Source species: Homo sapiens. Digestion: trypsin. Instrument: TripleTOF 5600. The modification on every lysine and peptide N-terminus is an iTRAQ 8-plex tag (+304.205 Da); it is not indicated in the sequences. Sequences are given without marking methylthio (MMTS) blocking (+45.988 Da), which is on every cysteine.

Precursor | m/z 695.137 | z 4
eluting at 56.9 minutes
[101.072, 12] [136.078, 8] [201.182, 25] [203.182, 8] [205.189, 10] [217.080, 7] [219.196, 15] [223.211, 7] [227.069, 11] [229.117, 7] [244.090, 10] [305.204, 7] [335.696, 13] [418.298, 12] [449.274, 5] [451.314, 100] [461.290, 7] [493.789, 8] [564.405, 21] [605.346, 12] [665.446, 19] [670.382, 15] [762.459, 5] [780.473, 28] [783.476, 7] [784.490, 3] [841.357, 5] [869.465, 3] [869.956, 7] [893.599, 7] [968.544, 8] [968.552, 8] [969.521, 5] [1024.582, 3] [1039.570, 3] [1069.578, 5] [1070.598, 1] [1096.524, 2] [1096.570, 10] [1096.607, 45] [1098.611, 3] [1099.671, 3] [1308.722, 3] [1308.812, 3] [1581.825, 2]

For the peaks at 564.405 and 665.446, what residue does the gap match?
Difference 101.041, in line with threonine (T) (residue mass 101.048).

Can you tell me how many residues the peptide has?
The peptide is 19 residues long.

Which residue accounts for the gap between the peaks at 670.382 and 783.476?
A difference of 113.094 is observed; it matches leucine or isoleucine (L/I), residue mass 113.084.

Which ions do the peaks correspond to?
101.072	Q immonium
217.080	internal-DT
229.117	internal-DI
335.696	b3^2
418.298	b1
451.314	y1
564.405	y2
605.346	b8^2
665.446	y3
670.382	b3
762.459	y4-H2O
780.473	y4
783.476	b4
869.465	b13^2
968.544	b6
1096.607	b7

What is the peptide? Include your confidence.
{"LHDINAQLVEDQGFLDTLK": "near certain"}

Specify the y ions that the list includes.
y1, y2, y3 and y4.